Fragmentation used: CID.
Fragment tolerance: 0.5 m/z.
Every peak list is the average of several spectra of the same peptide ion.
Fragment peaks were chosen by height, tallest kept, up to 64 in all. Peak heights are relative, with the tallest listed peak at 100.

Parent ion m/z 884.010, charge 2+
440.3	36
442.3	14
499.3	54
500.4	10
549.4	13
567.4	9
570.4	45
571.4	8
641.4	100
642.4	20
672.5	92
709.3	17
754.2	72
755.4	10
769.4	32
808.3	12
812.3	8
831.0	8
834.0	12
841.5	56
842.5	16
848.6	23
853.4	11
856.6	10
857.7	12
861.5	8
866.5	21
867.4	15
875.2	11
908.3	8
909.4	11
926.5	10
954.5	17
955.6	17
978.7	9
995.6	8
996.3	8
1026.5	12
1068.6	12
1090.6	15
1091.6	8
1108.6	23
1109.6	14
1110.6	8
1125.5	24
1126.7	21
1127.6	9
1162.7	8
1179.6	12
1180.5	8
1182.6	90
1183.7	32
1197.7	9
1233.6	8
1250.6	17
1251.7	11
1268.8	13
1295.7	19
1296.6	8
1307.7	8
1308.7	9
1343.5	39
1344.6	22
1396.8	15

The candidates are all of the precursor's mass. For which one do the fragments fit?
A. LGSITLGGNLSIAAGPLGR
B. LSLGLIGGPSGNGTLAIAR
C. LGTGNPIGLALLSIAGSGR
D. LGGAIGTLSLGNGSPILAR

Candidate A. In terms of matched b and y ions, the counts are 15 for A, 3 for B, 0 for C and 5 for D.

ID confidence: 0.99
Peak annotations: y7 at 641.4, y13 at 1182.6, y8 at 754.2, y9 at 841.5, y5 at 499.3, y6 at 570.4, y13+i at 1183.7, y12 at 1125.5, b12-H2O or y12-NH3 at 1108.6, y14 at 1295.7, y10 at 954.5, b14-H2O at 1250.6, y9+i at 842.5, y15 at 1396.8, y4 at 442.3, b14 at 1268.8, y11 at 1068.6, b13-H2O at 1179.6, prec-H2O(2+) at 875.2, y5+i at 500.4, b10 at 926.5, b13 at 1197.7, b6-H2O at 567.4, b15-NH3 at 1308.7, b11-H2O at 995.6, y6+i at 571.4, b13-H2O+i at 1180.5, y14+i at 1296.6, b11-NH3 at 996.3, b10-H2O at 908.3, b15-H2O at 1307.7